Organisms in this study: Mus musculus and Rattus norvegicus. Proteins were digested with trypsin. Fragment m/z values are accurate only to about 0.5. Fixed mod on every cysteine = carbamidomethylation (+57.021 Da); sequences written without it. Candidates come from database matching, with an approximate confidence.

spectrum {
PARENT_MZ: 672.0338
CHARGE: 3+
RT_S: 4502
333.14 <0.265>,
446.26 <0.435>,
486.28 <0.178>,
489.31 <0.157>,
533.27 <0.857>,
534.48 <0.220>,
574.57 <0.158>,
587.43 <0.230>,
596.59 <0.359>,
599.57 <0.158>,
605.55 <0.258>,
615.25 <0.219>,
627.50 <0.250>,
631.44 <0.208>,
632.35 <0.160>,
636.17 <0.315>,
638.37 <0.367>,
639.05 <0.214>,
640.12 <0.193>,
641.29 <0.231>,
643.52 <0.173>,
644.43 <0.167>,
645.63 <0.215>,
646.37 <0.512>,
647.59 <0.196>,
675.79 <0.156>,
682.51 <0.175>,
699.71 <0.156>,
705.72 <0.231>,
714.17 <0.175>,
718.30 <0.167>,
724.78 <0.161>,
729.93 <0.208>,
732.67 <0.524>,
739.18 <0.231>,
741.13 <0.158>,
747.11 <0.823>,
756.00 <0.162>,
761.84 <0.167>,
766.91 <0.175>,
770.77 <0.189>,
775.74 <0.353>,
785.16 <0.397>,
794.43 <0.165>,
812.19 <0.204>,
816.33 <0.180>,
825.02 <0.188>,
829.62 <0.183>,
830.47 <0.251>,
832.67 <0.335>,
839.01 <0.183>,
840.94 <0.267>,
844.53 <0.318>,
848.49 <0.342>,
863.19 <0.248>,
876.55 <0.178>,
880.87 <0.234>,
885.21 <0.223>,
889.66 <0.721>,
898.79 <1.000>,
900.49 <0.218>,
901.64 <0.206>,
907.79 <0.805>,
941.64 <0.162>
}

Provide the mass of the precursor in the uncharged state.
The neutral mass is 2013.080 Da, from (m/z − 1.00728) × 3.

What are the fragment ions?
{"333.14": "y3", "446.26": "y4", "533.27": "y5", "646.37": "y6", "848.49": "y8", "605.55": "y11²⁺", "756.00": "y14²⁺", "907.79": "y17²⁺", "785.16": "b15²⁺", "885.21": "b17²⁺", "830.47": "y8-H2O", "486.28": "b5-H2O", "900.49": "b9-H2O", "832.67": "b16-H2O²⁺"}

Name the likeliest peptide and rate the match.
TVFGVTTVLTM[Oxidation]TTLSISAR
Probability correct: 0.99
Other contenders: none

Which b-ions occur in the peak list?
b15 and b17.

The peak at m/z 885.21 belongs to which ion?
m/z 885.21 is b17²⁺: the first 17 residues (TVFGVTTVLTMTTLSIS), charge 2+.